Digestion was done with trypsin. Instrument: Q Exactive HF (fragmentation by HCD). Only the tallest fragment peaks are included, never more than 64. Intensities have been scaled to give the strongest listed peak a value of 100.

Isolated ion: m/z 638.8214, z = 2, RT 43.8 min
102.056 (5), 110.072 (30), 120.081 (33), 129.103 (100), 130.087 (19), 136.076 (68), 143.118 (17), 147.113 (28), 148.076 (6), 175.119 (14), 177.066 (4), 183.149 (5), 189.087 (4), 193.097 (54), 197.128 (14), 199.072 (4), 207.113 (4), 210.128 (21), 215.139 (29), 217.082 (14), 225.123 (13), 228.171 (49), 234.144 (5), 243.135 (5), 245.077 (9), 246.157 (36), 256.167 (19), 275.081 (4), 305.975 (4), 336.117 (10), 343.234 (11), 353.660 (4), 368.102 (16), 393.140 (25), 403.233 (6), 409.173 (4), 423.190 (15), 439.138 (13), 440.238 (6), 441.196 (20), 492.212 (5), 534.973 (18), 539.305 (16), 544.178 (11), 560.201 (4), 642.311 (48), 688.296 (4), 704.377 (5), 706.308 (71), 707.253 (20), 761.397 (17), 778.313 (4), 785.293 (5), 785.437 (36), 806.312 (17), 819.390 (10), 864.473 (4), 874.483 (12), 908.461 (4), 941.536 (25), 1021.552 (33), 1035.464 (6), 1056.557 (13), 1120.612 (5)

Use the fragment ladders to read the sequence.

Precursor record: m/z 638.8214 | charge 2+ | neutral mass 1275.628 Da.

y-ion ladder, read starting at the C-terminus, from H2O plus a proton (19.018):
y1 175.119: +156.101 = R
y3 440.238: +265.119 = possibly H + Q
y4 539.305: +99.067 = V
y6 785.437: +246.132 = possibly F + V
y ion 941.536: +156.099 = possibly R, or G + V
y ion 1056.557: +115.021 = D
Spacing between the final y ion and MH+: 220.08 = Y with the terminal +57.02

With a proton (1.007) as the starting point, the b ladder from the N-terminus reads:
b ion 336.117: +335.110 = a stretch of undetermined residues
b ion 393.140: +57.023 = G
b ion 492.212: +99.072 = V

These steps get as far as (+57.02)-YDGV{246.132}V{265.119}R, leaving the gaps open.

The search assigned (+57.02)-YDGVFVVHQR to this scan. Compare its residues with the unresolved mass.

The gap of 246.132 is FV, calculated 246.137.
The gap of 265.119 is HQ, calculated 265.117.
Peptide mass: 1275.636 Da (calculated).

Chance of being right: 0.85
Peak annotations: 136.076 imm. Y | 193.097 a1 | 785.437 y6 | 120.081 imm. F | 110.072 imm. H | 941.536 y8 | 393.140 b3 | 539.305 y4 | 175.119 y1 | 1056.557 y9 | 819.390 b7-H2O | 336.117 b2 | 403.233 internal-GVFV | 440.238 y3 | 492.212 b4